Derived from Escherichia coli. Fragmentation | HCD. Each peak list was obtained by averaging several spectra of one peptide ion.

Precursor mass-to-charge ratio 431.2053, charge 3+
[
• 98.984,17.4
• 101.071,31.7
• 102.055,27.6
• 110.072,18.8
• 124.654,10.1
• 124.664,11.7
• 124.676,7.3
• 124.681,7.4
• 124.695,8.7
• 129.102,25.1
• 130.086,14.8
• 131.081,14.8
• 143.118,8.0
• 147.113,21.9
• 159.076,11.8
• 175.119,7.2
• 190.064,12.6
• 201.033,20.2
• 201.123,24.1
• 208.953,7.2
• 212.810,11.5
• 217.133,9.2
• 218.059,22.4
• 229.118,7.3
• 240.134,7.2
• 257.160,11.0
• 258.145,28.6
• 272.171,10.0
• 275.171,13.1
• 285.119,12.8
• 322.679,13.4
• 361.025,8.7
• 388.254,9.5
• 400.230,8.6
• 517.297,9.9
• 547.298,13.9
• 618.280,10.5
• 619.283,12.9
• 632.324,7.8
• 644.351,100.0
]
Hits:
  ASSGLN[+0.9840]EDEIQK | 99%
Modifications: deamidation on N6
Intensity explained: 38%
Residues the ladder does not order: A1-S2, S3-E7
Assigned peaks: y1+ +K 147.11 | y2+ +Q 275.17 | y3+ +I 388.25 | y4+ +E 517.30 | y5+ +D 632.32 | b2+ +AS 159.08 | y1-H2O+ 129.10 | y1-NH3+ 130.09 | y2-H2O+ 257.16 | y2-NH3+ 258.15 | b4-H2O+ 285.12 | a2+ 131.08 | imm. Q 101.07 | imm. E 102.06